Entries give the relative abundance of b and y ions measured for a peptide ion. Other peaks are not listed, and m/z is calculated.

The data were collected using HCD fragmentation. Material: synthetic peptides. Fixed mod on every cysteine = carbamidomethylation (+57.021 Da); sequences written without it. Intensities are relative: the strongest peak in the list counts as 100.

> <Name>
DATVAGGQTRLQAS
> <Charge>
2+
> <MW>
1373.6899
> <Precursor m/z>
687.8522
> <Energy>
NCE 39
#Product m/z	Int.	Ion
106.0499	6	y1
177.0870	5	y2
187.0713	48	b2
288.1190	73	b3
305.1456	3	y3
387.1874	8	b4
458.2245	3	b5
574.3307	8	y5
675.3784	12	y6
803.4370	6	y7
860.4584	19	y8
917.4799	86	y9
957.4749	5	b10
988.5170	100	y10
1070.5588	3	b11
1087.5854	16	y11
$$$$

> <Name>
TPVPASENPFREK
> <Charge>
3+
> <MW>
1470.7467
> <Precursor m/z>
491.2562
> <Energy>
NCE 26
#Product m/z	Int.	Ion
199.1077	11	b2
298.1761	11	b3
338.6925	6	y5²⁺
395.7140	2	y6²⁺
503.7513	2	y8²⁺
539.2698	4	y9²⁺
587.7962	100	y10²⁺
637.3304	16	y11²⁺
676.3777	6	y5
682.3406	2	b7
685.8568	5	y12²⁺
790.4206	2	y6
1006.4952	1	y8
$$$$

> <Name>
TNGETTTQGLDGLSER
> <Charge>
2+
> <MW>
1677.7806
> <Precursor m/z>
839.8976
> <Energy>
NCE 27
#Product m/z	Int.	Ion
175.1190	10	y1
216.0979	27	b2
273.1194	18	b3
304.1616	5	y2
391.1936	32	y3
402.1619	22	b4
503.2096	8	b5
504.2776	5	y4
538.2725	2	y10²⁺
561.2991	45	y5
588.7964	1	y11²⁺
604.2573	4	b6
639.3203	4	y12²⁺
676.3260	38	y6
703.8416	2	y13²⁺
705.3050	3	b7
732.3522	7	y14²⁺
789.4101	16	y7
833.3635	3	b8
846.4316	100	y8
890.3850	2	b9
974.4902	51	y9
1003.4691	2	b10
1075.5378	61	y10
1118.4960	1	b11
1176.5854	54	y11
1277.6332	53	y12
1406.6758	6	y13
1463.6973	15	y14
$$$$

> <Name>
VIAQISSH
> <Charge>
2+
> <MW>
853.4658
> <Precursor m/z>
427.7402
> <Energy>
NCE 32
#Product m/z	Int.	Ion
156.0768	100	y1
213.1598	35	b2
243.1088	39	y2
284.1969	5	b3
330.1408	57	y3
443.2249	34	y4
571.2834	7	y5
642.3206	69	y6
755.4046	10	y7
$$$$

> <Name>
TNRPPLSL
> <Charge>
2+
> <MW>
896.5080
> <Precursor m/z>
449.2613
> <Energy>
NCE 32
#Product m/z	Int.	Ion
132.1019	67	y1
216.0979	8	b2
219.1339	100	y2
235.1295	14	b4²⁺
283.6559	22	b5²⁺
340.1979	6	b6²⁺
372.1990	66	b3
383.7140	7	b7²⁺
429.2708	4	y4
469.2518	17	b4
526.3235	21	y5
566.3045	2	b5
679.3886	85	b6
682.4246	22	y6
766.4206	33	b7
796.4676	15	y7
$$$$

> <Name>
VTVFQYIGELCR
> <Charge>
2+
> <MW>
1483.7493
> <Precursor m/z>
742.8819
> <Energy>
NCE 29
#Product m/z	Int.	Ion
175.1190	8	y1
201.1234	26	b2
300.1918	9	b3
335.1496	9	y2
447.2602	5	b4
448.2337	16	y3
519.7555	2	y8²⁺
575.3188	6	b5
577.2762	12	y4
593.2897	6	y9²⁺
634.2977	88	y5
693.3477	2	y11²⁺
738.3821	6	b6
747.3818	67	y6
851.4662	1	b7
910.4451	100	y7
1038.5037	69	y8
1185.5721	77	y9
1284.6405	21	y10
1385.6882	2	y11
$$$$

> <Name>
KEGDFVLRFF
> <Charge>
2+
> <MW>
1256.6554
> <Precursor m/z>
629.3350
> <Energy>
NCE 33
#Product m/z	Int.	Ion
166.0863	8	y1
258.1448	8	b2
313.1547	6	y2
315.1663	3	b3
430.1932	12	b4
469.2558	10	y3
473.2613	8	b8²⁺
546.7955	5	b9²⁺
577.2617	4	b5
582.3398	20	y4
676.3301	6	b6
681.4083	20	y5
789.4141	3	b7
828.4767	50	y6
943.5036	13	y7
945.5153	3	b8
1000.5251	100	y8
1129.5676	77	y9
$$$$

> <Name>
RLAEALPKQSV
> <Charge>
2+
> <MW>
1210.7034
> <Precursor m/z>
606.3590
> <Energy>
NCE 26
#Product m/z	Int.	Ion
118.0863	2	y1
205.1183	2	y2
333.1768	15	y3
336.2080	2	y6²⁺
376.2267	2	b7²⁺
440.2742	2	b8²⁺
461.2718	2	y4
470.2722	6	b4
504.3035	50	b9²⁺
541.3093	9	b5
547.8195	28	b10²⁺
558.3246	42	y5
654.3933	100	b6
671.4086	1	y6
742.4457	3	y7
751.4461	3	b7
879.5411	64	b8
1007.5997	3	b9
$$$$

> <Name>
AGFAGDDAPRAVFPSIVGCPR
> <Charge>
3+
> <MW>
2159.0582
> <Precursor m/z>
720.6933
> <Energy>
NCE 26
#Product m/z	Int.	Ion
129.0659	3	b2
272.1717	2	y2
276.1343	42	b3
294.6497	1	y5²⁺
347.1714	13	b4
404.1928	3	b5
432.2024	2	y3
443.2342	38	y8²⁺
479.7225	2	b10²⁺
489.2238	22	y4
515.2410	9	b11²⁺
516.7684	11	y9²⁺
519.2198	3	b6
564.7753	8	b12²⁺
588.2922	25	y5
634.2467	2	b7
638.3094	6	b13²⁺
686.8359	2	b14²⁺
701.3763	9	y6
705.2839	2	b8
728.3981	17	y13²⁺
730.3519	2	b15²⁺
763.9166	20	y14²⁺
788.4083	13	y7
821.4301	21	y15²⁺
878.9436	17	y16²⁺
885.4611	35	y8
907.4543	100	y17²⁺
942.9729	62	y18²⁺
1016.5071	4	y19²⁺
1029.4749	2	b11
1032.5295	8	y9
1045.0178	4	y20²⁺
1128.5432	10	b12
1275.6117	14	b13
$$$$

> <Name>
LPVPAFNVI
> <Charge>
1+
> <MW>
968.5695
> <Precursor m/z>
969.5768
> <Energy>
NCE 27
#Product m/z	Int.	Ion
211.1441	6	b2
310.2125	6	b3
345.2133	1	y3
407.2653	3	b4
478.3024	10	b5
492.2816	3	y4
625.3708	14	b6
660.3715	100	y6
739.4138	15	b7
759.4399	6	y7
838.4822	24	b8
856.4927	6	y8
$$$$

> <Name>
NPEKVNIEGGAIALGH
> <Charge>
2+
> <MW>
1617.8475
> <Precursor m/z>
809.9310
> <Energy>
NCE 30
#Product m/z	Int.	Ion
156.0768	91	y1
212.1030	40	b2
213.0982	100	y2
326.1823	44	y3
341.1456	51	b3
397.2194	52	y4
469.2405	29	b4
510.3035	12	y5
555.2829	17	b11²⁺
568.3090	51	b5
638.3621	9	y7
639.8619	25	y13²⁺
682.3519	16	b6
695.3835	38	y8
704.3832	16	y14²⁺
752.9095	51	y15²⁺
795.4359	50	b7
824.4261	51	y9
924.4785	13	b8
937.5101	23	y10
1051.5531	74	y11
1109.5586	15	b11
1150.6215	68	y12
1222.6426	12	b12
1278.7164	27	y13
1293.6797	17	b13
1406.7638	11	b14
1407.7590	19	y14
1463.7853	20	b15
$$$$

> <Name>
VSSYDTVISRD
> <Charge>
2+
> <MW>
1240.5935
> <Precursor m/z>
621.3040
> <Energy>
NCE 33
#Product m/z	Int.	Ion
134.0448	10	y1
187.1077	42	b2
274.1397	5	b3
290.1459	8	y2
377.1779	37	y3
484.7378	2	y8²⁺
490.2620	69	y4
589.3304	40	y5
653.2777	3	b6
690.3781	89	y6
805.4050	100	y7
968.4683	45	y8
1055.5004	82	y9
1142.5323	59	y10
$$$$

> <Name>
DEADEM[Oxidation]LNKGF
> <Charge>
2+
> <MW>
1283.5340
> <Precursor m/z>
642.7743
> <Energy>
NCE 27
#Product m/z	Int.	Ion
166.0863	23	y1
223.1077	25	y2
245.0768	100	b2
316.1139	22	b3
351.2027	23	y3
427.7075	2	y7²⁺
431.1409	11	b4
465.2456	26	y4
520.7395	9	y9²⁺
560.1835	6	b5
578.3297	17	y5
707.2189	11	b6
725.3651	19	y6
820.3029	8	b7
854.4077	20	y7
934.3458	6	b8
969.4346	37	y8
1040.4717	43	y9
1062.4408	3	b9
1119.4623	11	b10
$$$$